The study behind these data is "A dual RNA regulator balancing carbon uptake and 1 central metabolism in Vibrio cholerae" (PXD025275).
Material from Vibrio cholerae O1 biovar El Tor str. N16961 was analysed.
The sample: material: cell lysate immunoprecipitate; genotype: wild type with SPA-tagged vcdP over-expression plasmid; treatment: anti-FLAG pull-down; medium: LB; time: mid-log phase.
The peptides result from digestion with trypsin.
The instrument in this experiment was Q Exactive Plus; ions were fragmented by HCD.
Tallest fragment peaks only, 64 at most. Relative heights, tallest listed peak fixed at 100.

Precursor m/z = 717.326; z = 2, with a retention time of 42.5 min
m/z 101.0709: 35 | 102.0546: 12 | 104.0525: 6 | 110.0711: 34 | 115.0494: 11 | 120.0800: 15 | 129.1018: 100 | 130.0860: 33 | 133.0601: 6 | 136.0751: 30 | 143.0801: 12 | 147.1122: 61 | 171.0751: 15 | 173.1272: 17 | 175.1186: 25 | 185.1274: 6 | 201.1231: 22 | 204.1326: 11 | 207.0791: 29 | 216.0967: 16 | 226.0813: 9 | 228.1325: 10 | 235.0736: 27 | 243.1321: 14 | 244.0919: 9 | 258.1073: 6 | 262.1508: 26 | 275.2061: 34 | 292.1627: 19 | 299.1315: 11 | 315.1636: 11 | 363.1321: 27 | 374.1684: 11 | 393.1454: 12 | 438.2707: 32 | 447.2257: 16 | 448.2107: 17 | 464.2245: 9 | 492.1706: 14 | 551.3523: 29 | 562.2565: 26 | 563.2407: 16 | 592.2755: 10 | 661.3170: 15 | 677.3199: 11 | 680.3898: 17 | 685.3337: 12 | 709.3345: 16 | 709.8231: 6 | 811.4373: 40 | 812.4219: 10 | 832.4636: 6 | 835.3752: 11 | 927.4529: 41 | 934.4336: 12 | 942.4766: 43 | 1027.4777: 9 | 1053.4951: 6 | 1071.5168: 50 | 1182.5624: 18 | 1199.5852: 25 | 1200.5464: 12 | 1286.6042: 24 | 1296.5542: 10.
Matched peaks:
147.11 y1
275.21 y2
438.27 y3
551.35 y4
680.39 y5
811.44 y6
942.48 y7
1071.52 y8
1199.59 y9
1286.60 y10
235.07 b2
363.13 b3
492.17 b4
129.10 y1-H2O
130.09 y1-NH3
1053.50 y8-H2O
1182.56 y9-NH3
171.08 b2-CH4SO
299.13 b3-CH4SO
207.08 a2
216.10 int SQ
243.13 int EL
258.11 int QE
292.16 int YK
101.07 Q immonium
102.05 E immonium
104.05 M immonium
136.08 Y immonium
Best candidate: M[+15.9949]SQEMMELYKK (very high, 99%)
Elemental formula: C60H100N14O20S3; Calculated monoisotopic mass: 1432.6400 Da; Explained intensity: 60%; Backbone bonds with an ion: 10 of 10; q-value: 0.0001; Precursor neutral mass: 1432.637 Da